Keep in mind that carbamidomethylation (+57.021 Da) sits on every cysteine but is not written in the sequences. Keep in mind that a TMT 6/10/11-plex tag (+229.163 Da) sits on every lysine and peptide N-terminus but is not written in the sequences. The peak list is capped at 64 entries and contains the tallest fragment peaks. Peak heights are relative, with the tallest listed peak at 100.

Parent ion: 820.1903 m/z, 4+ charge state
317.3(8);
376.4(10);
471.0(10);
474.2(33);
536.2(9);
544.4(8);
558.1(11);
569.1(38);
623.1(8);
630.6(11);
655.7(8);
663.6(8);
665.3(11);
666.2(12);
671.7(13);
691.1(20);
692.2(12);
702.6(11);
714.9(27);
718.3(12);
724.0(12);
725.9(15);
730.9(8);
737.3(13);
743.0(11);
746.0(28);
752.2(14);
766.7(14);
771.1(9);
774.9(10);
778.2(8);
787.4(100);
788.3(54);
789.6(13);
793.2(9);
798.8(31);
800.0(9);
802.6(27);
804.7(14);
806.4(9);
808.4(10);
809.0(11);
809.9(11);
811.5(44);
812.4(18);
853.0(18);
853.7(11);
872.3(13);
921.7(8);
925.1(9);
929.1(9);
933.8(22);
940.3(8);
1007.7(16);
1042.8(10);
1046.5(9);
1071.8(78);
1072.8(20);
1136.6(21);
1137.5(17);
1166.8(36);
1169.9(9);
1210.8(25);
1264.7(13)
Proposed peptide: KAESATPETEAPPVFGAPVQFECK
Est. probability: 99%
Formula: C139[13C]12H236N31[15N]3O44S
Monoisotopic mass: 3276.7309 Da
Precursor error: +0.4 ppm
Matched intensity: 44%
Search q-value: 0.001
From protein: Serine/threonine-protein kinase pakC (PAPYR_10077, A0ABQ8UAK5)
Species: Paratrimastix pyriformis
Order not fixed by the main ion series: K1-E3, S4-A5, P7-E10, P13-F15, G16-A17, P18-V19, Q20-F21
Peak annotations:
y(1) 376.4
y(2) 536.2
y(3) 665.3
y(5) 940.3
y(5)++ 471.0
y(7) 1136.6
y(7)++ 569.1
y(9) 1264.7
y(12)++ 804.7
y(13)++ 853.0
y(19)++ 1166.8
b(3) 787.4
b(6) 1046.5
b(10)++ 752.2
b(15)++ 1007.7
b(17)++ 1071.8
b(19)++ 1169.9
b(14)-H2O++ 925.1
b(3) 13C 788.3
y(7) 13C 1137.5

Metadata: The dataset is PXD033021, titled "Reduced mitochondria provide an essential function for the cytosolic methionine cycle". The sample analysed here came from Paratrimastix pyriformis. Experimental condition: material: cells; tmt channels: differential centrifugation subcellular fractions (LOPIT). Peptides were generated by digestion with trypsin. Mass spectrometer Orbitrap Fusion, fragmentation CID. Fragment tolerance: 0.5 m/z.